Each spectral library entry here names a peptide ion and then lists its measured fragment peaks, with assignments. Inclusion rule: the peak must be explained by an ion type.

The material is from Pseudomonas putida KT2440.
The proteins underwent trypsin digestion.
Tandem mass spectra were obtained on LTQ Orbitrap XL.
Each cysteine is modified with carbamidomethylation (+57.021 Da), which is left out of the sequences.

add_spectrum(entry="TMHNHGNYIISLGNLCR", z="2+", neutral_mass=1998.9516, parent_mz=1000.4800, mass_to_charge=np.array([175.118,252.108,370.153,484.195,619.295,621.249,819.414,875.933,884.439,932.499,991.966,1045.572,1379.694,1516.775,1630.825]), i=np.array([18,31,66,29,19,7,62,7,60,42,100,15,83,85,29]), assignment=["y1","int HN","b3","b4","y5","b5","y7","y15-NH3 2+","y15 2+","y8","parent-NH3 2+","y9","y12","y13","y14"])
Certainty: 99%

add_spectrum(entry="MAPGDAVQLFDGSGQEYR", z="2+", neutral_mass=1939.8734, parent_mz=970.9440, mass_to_charge=np.array([175.119,270.108,338.180,341.146,440.211,568.273,796.357,869.904,911.390,1058.451,1171.527,1282.588,1299.595,1398.655]), i=np.array([4,50,9,45,26,13,51,100,23,66,43,8,58,18]), assignment=["y1","int PGD","y2","int APGD","int PGDAV","int PGDAVQ","y7","y16 2+","y8","y9","y10","y11-NH3","y11","y12"])
Certainty: 99%